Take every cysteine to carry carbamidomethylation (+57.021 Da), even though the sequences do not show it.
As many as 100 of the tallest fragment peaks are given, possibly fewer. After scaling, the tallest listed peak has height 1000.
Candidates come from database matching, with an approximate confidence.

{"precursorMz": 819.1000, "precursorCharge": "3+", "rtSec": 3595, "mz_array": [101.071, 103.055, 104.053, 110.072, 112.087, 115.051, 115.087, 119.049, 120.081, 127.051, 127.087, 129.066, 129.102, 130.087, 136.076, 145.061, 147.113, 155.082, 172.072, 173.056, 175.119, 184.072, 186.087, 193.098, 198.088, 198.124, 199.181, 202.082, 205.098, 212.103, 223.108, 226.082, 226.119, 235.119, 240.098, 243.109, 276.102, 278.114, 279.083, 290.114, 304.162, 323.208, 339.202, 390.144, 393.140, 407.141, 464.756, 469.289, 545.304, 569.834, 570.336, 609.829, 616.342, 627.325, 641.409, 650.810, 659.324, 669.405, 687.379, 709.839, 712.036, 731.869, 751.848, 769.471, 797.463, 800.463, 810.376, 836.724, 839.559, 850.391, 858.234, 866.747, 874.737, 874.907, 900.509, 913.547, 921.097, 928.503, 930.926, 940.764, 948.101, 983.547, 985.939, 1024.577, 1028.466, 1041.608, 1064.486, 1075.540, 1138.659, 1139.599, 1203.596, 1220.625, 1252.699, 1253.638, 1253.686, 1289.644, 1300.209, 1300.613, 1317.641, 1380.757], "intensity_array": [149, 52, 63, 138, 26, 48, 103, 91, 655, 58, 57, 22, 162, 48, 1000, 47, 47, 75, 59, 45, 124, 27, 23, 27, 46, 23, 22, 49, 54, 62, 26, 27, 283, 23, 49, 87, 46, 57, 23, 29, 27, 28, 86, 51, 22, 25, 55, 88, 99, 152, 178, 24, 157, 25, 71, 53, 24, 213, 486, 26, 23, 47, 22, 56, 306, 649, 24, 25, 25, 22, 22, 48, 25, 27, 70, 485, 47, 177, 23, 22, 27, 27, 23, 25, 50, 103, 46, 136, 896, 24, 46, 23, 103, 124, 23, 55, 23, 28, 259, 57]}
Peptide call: ARQLTVQMM[+15.9949]QNPQILAALQER - probable
PTMs: oxidation on M9
Calculated monoisotopic mass: 2454.2835 Da
Precursor error: -2.2 ppm
Bonds covered: 16 of 20
From protein: Nucleosome assembly protein 1-like 1 (NAP1L1, P55209)
Measured neutral mass: 2454.278 Da
Peak annotations: 101.071 = immonium Q, 104.053 = immonium M, 112.087 = immonium R-NH3, 175.119 = y1, 198.124 = internal-PQ-CO, 212.103 = internal-NP, 226.119 = internal-PQ, 243.109 = internal-QN, 276.102 = internal-M[+15.9949]Q, 279.083 = internal-MM[+15.9949], 304.162 = y2, 339.202 = internal-PQI, 390.144 = internal-M[+15.9949]QN, 407.141 = internal-QMM[+15.9949], 464.756 = b8²⁺, 469.289 = b4, 545.304 = y4, 569.834 = y10²⁺, 570.336 = b5, 616.342 = y5, 641.409 = a6, 650.810 = b11-NH3²⁺, 659.324 = b11²⁺, 669.405 = b6, 687.379 = y6, 769.471 = a7, 797.463 = b7, 800.463 = y7, 900.509 = a8, 913.547 = y8, 928.503 = b8, 1024.577 = y9-NH3, 1041.608 = y9, 1075.540 = b9, 1138.659 = y10, 1139.599 = b10-CH4SO, 1203.596 = b10, 1252.699 = y11, 1253.638 = b11-CH4SO, 1289.644 = a11, 1300.613 = b11-NH3, 1317.641 = b11, 1380.757 = y12

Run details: Species sampled: Homo sapiens. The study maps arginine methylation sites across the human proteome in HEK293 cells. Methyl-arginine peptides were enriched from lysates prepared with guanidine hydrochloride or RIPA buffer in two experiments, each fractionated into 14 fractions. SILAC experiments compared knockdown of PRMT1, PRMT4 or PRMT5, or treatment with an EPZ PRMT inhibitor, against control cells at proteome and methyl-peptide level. Sample details: strain: HEK293; material: cells; fraction: 05. Digested with trypsin. Dissociation method: HCD.